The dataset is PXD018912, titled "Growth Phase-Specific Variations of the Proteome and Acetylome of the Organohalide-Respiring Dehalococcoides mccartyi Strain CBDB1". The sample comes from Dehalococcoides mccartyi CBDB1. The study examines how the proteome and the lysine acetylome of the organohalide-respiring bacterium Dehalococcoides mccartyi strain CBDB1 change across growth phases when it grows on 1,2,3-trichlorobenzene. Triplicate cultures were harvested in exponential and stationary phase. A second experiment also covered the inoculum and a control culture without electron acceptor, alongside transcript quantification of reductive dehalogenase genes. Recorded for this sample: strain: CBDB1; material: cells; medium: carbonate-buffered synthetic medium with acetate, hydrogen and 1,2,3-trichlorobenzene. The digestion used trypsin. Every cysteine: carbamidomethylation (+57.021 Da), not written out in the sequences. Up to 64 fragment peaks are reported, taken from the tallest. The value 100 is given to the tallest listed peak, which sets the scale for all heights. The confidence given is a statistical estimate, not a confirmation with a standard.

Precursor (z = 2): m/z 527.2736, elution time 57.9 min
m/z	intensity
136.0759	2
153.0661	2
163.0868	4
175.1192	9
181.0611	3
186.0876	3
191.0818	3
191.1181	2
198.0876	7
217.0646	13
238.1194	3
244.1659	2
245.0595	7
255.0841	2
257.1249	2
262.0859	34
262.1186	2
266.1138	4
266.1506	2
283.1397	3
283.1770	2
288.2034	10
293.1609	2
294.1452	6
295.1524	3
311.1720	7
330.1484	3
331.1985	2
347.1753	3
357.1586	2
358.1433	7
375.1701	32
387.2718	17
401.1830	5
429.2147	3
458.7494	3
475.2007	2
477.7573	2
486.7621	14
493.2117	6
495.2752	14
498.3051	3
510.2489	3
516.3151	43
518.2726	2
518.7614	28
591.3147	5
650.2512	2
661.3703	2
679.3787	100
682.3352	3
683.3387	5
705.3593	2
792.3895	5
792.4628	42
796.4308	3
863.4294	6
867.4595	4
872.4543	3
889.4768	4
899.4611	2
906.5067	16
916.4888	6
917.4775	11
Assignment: M(ox)NLYEVLR 99%
Modifications: oxidation on M1
Formula: C46H76N12O14S
Calculated monoisotopic mass: 1052.5325 Da
Mass error: +0.2 ppm
From protein: Large ribosomal subunit protein uL23 (rplW, Q3ZZM2)
Protein positions: 1-8
Species: Dehalococcoides mccartyi
Precursor neutral mass: 1052.533 Da
Labelled peaks:
- Y immonium, 136.0759
- y1, 175.1192
- b2-CH4SO, 198.0876
- b2-NH3, 245.0595
- b2, 262.0859
- y2, 288.2034
- b3-CH4SO, 311.1720
- a3, 347.1753
- b3-H2O, 357.1586
- b3-NH3, 358.1433
- b3, 375.1701
- y3, 387.2718
- precursor-CH4SO++, 495.2752
- y4-H2O, 498.3051
- y4, 516.3151
- precursor-H2O++, 518.2726
- precursor-NH3++, 518.7614
- b5-NH3, 650.2512
- y5-H2O, 661.3703
- y5, 679.3787
- y6, 792.4628
- y7-NH3, 889.4768
- y7, 906.5067